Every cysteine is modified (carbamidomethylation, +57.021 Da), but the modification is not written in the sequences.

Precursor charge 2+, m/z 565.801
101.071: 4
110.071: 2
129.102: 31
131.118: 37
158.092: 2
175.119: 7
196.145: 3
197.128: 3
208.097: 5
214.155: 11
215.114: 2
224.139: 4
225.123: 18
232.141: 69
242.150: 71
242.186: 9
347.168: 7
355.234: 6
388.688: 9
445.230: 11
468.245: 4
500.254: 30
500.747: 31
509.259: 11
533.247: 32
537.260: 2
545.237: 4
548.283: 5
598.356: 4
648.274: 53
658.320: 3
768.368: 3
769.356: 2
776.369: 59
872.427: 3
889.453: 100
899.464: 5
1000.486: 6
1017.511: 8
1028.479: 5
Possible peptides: {"IQLKDWN[Deamidated]GR": "99%"}
Modifications: deamidation on N7; Intensity explained: 85%; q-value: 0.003; Neutral mass: 1129.587 Da
Fragment matches: 175.119 y1; 232.141 y2; 347.168 y3; 533.247 y4; 648.274 y5; 776.369 y6; 388.688 y6++; 889.453 y7; 445.230 y7++; 1017.511 y8; 509.259 y8++; 242.150 b2; 355.234 b3; 598.356 b5; 899.464 b7; 158.092 y1-NH3; 215.114 y2-NH3; 872.427 y7-NH3; 1000.486 y8-NH3; 500.254 y8-H2O++; 500.747 y8-NH3++; 224.139 b2-H2O; 225.123 b2-NH3; 214.155 a2; 242.186 internal LK; 545.237 internal KDWN[Deamidated]; 101.071 Imm-Q

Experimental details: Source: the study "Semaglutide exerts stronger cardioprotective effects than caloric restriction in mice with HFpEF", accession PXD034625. The sample was sourced from Mus musculus. Sample conditions: material: blood plasma. The peptides result from digestion with trypsin. Frag. method: HCD.